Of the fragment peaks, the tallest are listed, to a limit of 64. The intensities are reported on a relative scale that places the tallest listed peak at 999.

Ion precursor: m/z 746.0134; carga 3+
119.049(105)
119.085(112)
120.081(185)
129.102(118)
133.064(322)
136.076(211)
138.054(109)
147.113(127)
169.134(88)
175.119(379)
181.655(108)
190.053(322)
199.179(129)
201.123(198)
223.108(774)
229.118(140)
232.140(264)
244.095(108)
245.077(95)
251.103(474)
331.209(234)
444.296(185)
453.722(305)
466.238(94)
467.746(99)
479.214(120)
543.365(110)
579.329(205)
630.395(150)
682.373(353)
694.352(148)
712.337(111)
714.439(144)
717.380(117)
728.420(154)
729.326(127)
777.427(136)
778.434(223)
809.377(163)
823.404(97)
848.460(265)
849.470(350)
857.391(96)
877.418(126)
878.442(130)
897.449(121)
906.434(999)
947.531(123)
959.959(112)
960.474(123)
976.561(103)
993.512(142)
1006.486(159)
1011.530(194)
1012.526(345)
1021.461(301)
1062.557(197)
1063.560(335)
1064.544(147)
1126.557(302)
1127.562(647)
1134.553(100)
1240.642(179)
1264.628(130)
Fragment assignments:
| m/z | ion |
|---|---|
| 175.119 | y1 +R |
| 466.238 | y3 +YQ |
| 579.329 | y4 +L |
| 694.352 | y5 +D |
| 809.377 | y6 +D |
| 906.434 | y7 +P |
| 453.722 | y7 2+ |
| 1021.461 | y8 +D |
| 1134.553 | y9 +L |
| 229.118 | b2 +EV |
| 712.337 | b7-H2O |
| 201.123 | a2 |
| 136.076 | immonium Y |
Proposed peptide: EVTTADLEDQLDPDDLYQR
Posterior probability: 99%
Calculated monoisotopic mass: 2235.0179 Da; Error: +0.2 ppm; Matched intensity: 25%; Bond coverage: 9 of 18; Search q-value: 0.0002; From protein: Phenolphthiocerol/phthiocerol polyketide synthase subunit C (ppsC, P96202); Position in protein: 1060-1078; Measured neutral mass: 2235.018 Da
Probable second peptide in the scan: SYIDYAM(+15.99)SVIVGR (2+), giving y2 232.140, b2 251.103, y3 331.209, y4 444.296, b4 479.214, y5 543.365, y6 630.395, y7 777.427, y9 1011.530, y10 1126.557

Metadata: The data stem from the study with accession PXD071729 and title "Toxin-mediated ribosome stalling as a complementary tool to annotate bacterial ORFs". Species sampled: Mycobacterium tuberculosis H37Rv. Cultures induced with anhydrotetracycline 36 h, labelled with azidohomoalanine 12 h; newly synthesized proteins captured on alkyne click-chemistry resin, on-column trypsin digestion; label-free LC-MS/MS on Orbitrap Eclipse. The enzyme used for digestion was trypsin. Tandem mass spectra were obtained on Orbitrap Eclipse.